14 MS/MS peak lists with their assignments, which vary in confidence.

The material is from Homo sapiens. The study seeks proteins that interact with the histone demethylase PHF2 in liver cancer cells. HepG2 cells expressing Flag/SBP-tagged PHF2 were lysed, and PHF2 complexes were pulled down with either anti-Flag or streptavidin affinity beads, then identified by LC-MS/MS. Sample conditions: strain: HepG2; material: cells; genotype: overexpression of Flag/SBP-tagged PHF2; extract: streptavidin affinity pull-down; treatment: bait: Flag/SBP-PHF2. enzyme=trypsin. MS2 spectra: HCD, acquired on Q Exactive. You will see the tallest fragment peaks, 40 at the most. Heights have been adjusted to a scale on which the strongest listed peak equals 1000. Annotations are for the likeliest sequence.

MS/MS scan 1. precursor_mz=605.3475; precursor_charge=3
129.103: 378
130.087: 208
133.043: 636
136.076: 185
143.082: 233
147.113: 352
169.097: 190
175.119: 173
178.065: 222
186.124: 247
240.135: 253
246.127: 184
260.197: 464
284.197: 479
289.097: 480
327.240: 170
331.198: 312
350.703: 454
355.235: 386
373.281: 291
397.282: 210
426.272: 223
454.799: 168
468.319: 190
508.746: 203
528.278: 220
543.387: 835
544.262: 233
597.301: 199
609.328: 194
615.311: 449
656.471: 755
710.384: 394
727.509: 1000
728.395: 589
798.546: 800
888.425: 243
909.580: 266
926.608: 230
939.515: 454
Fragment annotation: 147.113 y1; 260.197 y2; 373.281 y3; 543.387 y5; 656.471 y6; 727.509 y7; 798.546 y8; 926.608 y9; 143.082 b2; 528.278 b5; 615.311 b6; 728.395 b7; 888.425 b8; 508.746 b9++; 544.262 b10++; 129.103 y1-H2O; 130.087 y1-NH3; 909.580 y9-NH3; 597.301 b6-H2O; 710.384 b7-H2O; 186.124 a3; 284.197 internal-LGL; 289.097 internal-C(+57.02)Q; 355.235 internal-ALGL; 397.282 internal-LGLI; 133.043 imm C(cam)
Proposed peptides:
1) AAAKE(+57.02)SLC(+57.02)QAALGLILK (35%)
2) AAAK(+57.02)ESLC(+57.02)QAALGLILK (30%)
3) (+57.02)-AAAKESLC(+57.02)QAALGLILK (5%)

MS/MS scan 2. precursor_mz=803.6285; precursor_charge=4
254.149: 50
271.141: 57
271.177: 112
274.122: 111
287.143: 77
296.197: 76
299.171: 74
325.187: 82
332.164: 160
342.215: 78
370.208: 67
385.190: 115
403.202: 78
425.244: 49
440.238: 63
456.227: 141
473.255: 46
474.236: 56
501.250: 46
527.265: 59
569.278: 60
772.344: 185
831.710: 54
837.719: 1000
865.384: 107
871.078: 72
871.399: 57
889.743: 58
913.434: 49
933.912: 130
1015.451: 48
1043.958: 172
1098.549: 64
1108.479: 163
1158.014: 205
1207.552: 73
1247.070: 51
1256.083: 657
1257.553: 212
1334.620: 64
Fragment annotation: 440.238 y3; 569.278 y4; 1098.549 y8; 772.344 y12++; 865.384 y14++; 933.912 y15++; 1015.451 y16++; 1043.958 y17++; 1108.479 y18++; 1158.014 y19++; 1207.552 y20++; 1256.083 y21++; 837.719 y21+++; 889.743 y23+++; 913.434 y24+++; 332.164 b3; 403.202 b4; 474.236 b5; 1247.070 y21-H2O++; 385.190 b4-H2O; 456.227 b5-H2O; 527.265 b6-H2O; 254.149 internal-GVP; 271.141 internal-AAAG; 274.122 internal-C(+57.02)L; 296.197 internal-VPV; 299.171 internal-AAGV; 325.187 internal-AGVP; 425.244 internal-PVVE
Proposed peptides:
1) SIMAAAGVPVVEGYHGEDQSDQC(+57.02)LKEH(+57.02)AR (70%)

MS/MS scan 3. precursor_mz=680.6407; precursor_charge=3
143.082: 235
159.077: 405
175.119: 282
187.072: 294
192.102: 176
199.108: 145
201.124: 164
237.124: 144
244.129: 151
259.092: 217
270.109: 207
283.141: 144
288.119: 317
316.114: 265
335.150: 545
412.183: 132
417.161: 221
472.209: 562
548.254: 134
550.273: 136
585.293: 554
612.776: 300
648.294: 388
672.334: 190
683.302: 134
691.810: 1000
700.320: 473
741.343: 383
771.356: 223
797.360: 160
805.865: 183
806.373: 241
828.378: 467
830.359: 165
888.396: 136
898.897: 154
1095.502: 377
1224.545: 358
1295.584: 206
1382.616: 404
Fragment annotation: 175.119 y1; 335.150 y2; 472.209 y3; 585.293 y4; 700.320 y5; 771.356 y6; 828.378 y7; 1095.502 y10; 548.254 y10++; 1224.545 y11; 612.776 y11++; 1295.584 y12; 648.294 y12++; 1382.616 y13; 691.810 y13++; 741.343 y14++; 805.865 y15++; 898.897 y17++; 143.082 b2; 244.129 b3; 797.360 y15-NH3++; 283.141 b4-H2O; 412.183 b5-H2O; 159.077 internal-TG; 187.072 internal-GE; 259.092 internal-EE; 270.109 internal-TGE-H2O; 288.119 internal-TGE; 316.114 internal-GEE; 417.161 internal-TGEE; 806.373 y15++ M+1
Proposed peptides:
1) AATGEEVSAED(-18.01)LGGADLHC(+57.02)R (85%)
Elemental formula: C82H130N26O33S
Share of listed intensity explained: 88%
From protein: Methylcrotonoyl-CoA carboxylase beta chain, mitochondrial (MCCC2, Q9HCC0)

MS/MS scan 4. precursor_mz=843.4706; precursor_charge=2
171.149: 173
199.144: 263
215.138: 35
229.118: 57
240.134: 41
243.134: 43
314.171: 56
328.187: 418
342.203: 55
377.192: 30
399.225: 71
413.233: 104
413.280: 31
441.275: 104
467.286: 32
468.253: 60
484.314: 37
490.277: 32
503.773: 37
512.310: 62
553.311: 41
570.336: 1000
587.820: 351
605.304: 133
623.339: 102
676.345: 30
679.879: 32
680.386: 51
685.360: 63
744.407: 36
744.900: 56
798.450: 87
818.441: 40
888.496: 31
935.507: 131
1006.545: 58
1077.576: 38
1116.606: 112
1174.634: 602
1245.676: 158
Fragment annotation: none
Proposed peptides: no confident match

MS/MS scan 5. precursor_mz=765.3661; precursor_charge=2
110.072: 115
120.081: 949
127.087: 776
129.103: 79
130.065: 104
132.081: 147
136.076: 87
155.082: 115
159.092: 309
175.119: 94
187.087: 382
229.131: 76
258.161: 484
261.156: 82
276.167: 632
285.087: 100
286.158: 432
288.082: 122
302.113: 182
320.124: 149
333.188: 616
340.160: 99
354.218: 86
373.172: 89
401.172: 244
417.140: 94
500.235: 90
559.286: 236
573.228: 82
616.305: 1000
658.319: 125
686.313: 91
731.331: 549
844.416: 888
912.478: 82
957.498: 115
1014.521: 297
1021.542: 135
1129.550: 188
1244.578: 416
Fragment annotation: 175.119 y1; 276.167 y2; 616.305 y5; 731.331 y6; 844.416 y7; 957.498 y8; 1014.521 y9; 1129.550 y10; 1244.578 y11; 286.158 b2; 573.228 b5; 686.313 b6; 258.161 a2; 658.319 a6; 288.082 internal-DDG; 302.113 internal-WD; 417.140 internal-WDD; 159.092 imm W
Proposed peptides:
1) VWDDGIIDPAD(+57.02)TR (60%)
2) VWDDGIID(+57.02)PADTR (10%)

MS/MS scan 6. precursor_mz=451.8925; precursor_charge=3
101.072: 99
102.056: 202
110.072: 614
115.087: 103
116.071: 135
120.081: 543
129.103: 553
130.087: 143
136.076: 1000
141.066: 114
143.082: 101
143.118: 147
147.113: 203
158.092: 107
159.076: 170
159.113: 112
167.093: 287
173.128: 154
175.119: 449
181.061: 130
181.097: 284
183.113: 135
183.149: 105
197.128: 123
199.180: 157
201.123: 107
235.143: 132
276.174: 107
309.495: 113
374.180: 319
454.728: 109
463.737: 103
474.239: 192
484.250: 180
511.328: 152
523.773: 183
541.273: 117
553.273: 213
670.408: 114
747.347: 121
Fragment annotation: 175.119 y1; 553.273 y5; 747.347 y6; 374.180 y6++; 474.239 y8++; 523.773 y9++; 158.092 y1-NH3; 173.128 internal-SI-CO; 183.113 internal-SI-H2O; 201.123 internal-SI; 110.072 imm H; 120.081 imm F; 136.076 imm Y
Proposed peptides:
1) GSYVSIH(+57.02)SSGFR (40%)

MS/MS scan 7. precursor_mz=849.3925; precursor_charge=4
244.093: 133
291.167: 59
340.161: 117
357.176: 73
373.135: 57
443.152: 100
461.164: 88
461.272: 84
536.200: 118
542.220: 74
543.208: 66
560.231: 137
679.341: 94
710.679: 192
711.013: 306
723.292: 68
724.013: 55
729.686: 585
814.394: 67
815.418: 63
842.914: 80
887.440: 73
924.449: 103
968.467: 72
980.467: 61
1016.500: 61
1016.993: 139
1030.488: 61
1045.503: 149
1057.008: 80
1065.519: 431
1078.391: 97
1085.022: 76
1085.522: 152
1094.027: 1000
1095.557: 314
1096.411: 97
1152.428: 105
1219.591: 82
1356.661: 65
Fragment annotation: 291.167 y3; 461.272 y5; 679.341 y7; 1219.591 y11; 1356.661 y12; 842.914 y15++; 924.449 y16++; 1016.993 y18++; 1045.503 y19++; 1094.027 y20++; 729.686 y20+++; 461.164 b5; 560.231 b6; 723.292 b7; 1085.022 y20-H2O++; 1085.522 y20-NH3++; 443.152 b5-H2O; 542.220 b6-H2O; 543.208 b6-NH3; 1078.391 b10-NH3; 244.093 internal-EN; 340.161 internal-PGGQ; 357.176 internal-NEI; 373.135 internal-ENE; 536.200 internal-YENE
Proposed peptides:
1) SGNSDVYENEIPGGQYTNLHFQAH(+57.02)SMGLGSK (15%)
2) SGNSDVYENEIPGGQYTNLH(+57.02)FQAHSMGLGSK (15%)

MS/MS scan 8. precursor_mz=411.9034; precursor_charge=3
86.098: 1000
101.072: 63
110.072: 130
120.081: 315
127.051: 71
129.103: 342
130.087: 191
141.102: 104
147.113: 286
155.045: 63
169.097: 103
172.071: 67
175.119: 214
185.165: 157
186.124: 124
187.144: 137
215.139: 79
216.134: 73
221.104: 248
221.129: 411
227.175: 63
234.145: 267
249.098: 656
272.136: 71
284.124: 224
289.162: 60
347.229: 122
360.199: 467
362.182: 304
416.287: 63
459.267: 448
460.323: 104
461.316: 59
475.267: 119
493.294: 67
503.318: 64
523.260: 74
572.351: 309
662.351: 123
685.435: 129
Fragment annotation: 175.119 y1; 289.162 y2; 360.199 y3; 459.267 y4; 572.351 y5; 685.435 y6; 493.294 y8++; 662.351 b5; 272.136 y2-NH3; 221.129 a2; 227.175 internal-IL; 86.098 imm L/I; 120.081 imm F
Proposed peptides:
1) TFDK(+57.02)ILVANR (40%)
2) TFD(+57.02)KILVANR (25%)
3) (+57.02)-TFDKILVANR (5%)

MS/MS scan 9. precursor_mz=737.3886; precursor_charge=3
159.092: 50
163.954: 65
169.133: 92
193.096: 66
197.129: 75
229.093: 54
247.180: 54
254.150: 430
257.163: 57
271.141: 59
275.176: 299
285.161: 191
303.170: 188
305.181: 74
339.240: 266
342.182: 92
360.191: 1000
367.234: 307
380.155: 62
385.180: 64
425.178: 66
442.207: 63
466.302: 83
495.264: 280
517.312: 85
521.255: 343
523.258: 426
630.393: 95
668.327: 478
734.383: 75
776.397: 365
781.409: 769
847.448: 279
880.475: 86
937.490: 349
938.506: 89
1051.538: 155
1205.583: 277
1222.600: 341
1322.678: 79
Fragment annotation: 305.181 y3; 521.255 y5; 668.327 y6; 781.409 y7; 880.475 y8; 937.490 y9; 1051.538 y10; 1222.600 y12; 303.170 b2; 360.191 b3; 523.258 b4; 776.397 b7; 1205.583 y12-NH3; 285.161 b2-H2O; 342.182 b3-H2O; 275.176 a2; 169.133 internal-PV-CO; 197.129 internal-PV; 229.093 internal-NN; 254.150 internal-PVG; 271.141 internal-VGN; 367.234 internal-PVGI; 385.180 internal-VGNN; 466.302 internal-PVGIV
Proposed peptides:
1) (+42.01)-IFGYPVGIVGNNGVLFSESAK (90%)
Elemental formula: C103H156N24O30
Share of listed intensity explained: 79%
From protein: Methylcrotonoyl-CoA carboxylase beta chain, mitochondrial (MCCC2, Q9HCC0)

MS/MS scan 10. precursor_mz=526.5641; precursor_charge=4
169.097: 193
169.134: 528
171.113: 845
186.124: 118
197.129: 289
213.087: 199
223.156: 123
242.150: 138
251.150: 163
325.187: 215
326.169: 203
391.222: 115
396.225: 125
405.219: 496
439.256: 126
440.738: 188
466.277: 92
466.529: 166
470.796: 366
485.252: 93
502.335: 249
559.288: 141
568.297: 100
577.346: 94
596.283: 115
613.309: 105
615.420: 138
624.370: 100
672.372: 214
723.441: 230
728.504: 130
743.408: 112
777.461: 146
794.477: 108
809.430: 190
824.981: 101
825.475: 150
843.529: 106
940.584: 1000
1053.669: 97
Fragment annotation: 502.335 y4; 615.420 y5; 728.504 y6; 843.529 y7; 940.584 y8; 470.796 y8++; 1053.669 y9; 466.277 y16++++; 171.113 b2; 242.150 b3; 824.981 y14-NH3++; 325.187 internal-PVQ; 326.169 internal-IPD; 396.225 internal-APVQ; 439.256 internal-IPDI; 485.252 internal-AYLH; 559.288 internal-PVQAY; 624.370 internal-PDIIK(+57.02); 672.372 internal-PVQAYL; 723.441 internal-PDIIK(+57.02)V; 466.529 y16++++ M+1; 825.475 y14-NH3++ M+1
Proposed peptides:
1) GLAPVQAYLHIPDIIK(+57.02)VAK (30%)
2) GLAPVQAYLHIPDIIKVAK(+57.02) (5%)

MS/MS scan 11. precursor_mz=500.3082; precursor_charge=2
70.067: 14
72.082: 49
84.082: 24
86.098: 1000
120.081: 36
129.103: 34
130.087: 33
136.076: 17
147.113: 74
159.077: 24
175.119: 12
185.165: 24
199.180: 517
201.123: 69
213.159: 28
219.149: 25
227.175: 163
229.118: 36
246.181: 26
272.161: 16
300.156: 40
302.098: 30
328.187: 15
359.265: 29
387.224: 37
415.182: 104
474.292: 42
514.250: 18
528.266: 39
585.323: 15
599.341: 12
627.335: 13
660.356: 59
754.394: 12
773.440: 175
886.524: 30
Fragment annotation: 147.113 y1; 246.181 y2; 359.265 y3; 474.292 y4; 660.356 y5; 773.440 y6; 387.224 y6++; 886.524 y7; 227.175 b2; 129.103 y1-H2O; 130.087 y1-NH3; 199.180 a2; 185.165 internal-LV-CO; 201.123 internal-DL-CO; 213.159 internal-LV; 229.118 internal-DL; 272.161 internal-LE(+57.02)-CO; 300.156 internal-LE(+57.02); 302.098 internal-E(+57.02)D; 328.187 internal-DLV; 415.182 internal-LE(+57.02)D; 514.250 internal-E(+57.02)DLV; 528.266 internal-LLE(+57.02)D; 72.082 imm V; 84.082 imm K-NH3; 86.098 imm L/I
Proposed peptides:
1) LLLE(+57.02)DLVK (75%)

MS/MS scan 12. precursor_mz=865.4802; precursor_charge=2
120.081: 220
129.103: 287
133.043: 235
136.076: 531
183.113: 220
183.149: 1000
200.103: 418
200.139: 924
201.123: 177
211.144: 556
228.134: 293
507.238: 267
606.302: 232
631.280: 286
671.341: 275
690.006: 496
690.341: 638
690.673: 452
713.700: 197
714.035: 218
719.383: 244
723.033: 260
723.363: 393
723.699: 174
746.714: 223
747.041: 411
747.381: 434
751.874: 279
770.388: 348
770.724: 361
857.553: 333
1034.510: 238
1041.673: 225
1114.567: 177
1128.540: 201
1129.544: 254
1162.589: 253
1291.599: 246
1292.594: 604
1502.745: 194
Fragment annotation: 857.553 y7; 1041.673 y9; 129.103 y1-H2O; 133.043 imm C(cam)
Proposed peptides:
1) ESLC(+57.02)QAALGLILKE(+57.02)K (20%)
2) ESLC(+57.02)QAALGLILK(+57.02)EK (15%)

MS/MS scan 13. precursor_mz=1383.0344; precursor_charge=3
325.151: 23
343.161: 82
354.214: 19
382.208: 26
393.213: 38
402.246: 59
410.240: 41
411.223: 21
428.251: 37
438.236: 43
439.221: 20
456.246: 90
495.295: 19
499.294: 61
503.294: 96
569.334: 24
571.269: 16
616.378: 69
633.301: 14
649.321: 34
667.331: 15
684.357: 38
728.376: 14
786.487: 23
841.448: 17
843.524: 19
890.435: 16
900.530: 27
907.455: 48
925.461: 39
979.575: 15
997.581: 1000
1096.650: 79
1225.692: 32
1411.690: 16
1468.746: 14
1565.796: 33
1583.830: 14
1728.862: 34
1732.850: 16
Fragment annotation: 402.246 y4; 503.294 y5; 616.378 y6; 786.487 y8; 900.530 y10; 997.581 y11; 499.294 y11++; 1096.650 y12; 1225.692 y13; 1565.796 y16; 1728.862 y17; 343.161 b3; 456.246 b4; 569.334 b5; 684.357 b6; 925.461 b9; 979.575 y11-H2O; 325.151 b3-H2O; 438.236 b4-H2O; 439.221 b4-NH3; 667.331 b6-NH3; 907.455 b9-H2O; 428.251 a4; 382.208 internal-PGGGI; 495.295 internal-PGGGII
Proposed peptides:
1) IDNLIDPGSPFLELSQFAGYQLYD(-18.01)NEEVPGGGIITGIGR (35%)

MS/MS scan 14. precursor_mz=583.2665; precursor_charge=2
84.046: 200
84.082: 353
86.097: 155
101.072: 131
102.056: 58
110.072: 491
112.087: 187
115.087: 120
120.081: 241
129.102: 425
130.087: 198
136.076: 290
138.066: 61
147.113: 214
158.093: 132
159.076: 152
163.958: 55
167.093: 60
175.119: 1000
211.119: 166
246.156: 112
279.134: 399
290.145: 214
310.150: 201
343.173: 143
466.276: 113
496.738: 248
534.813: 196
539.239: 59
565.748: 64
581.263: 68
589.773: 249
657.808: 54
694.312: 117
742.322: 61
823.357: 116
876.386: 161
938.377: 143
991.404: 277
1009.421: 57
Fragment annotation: 175.119 y1; 290.145 y2; 694.312 y5; 823.357 y6; 938.377 y7; 343.173 b3; 310.150 b5++; 876.386 b7; 991.404 b8; 158.093 y1-NH3; 539.239 y8-NH3++; 211.119 b2-NH3; 84.046 imm E-H2O; 102.056 imm E; 112.087 imm R-NH3; 120.081 imm F
Proposed peptides:
1) ARDEFAE(+57.02)DR (70%)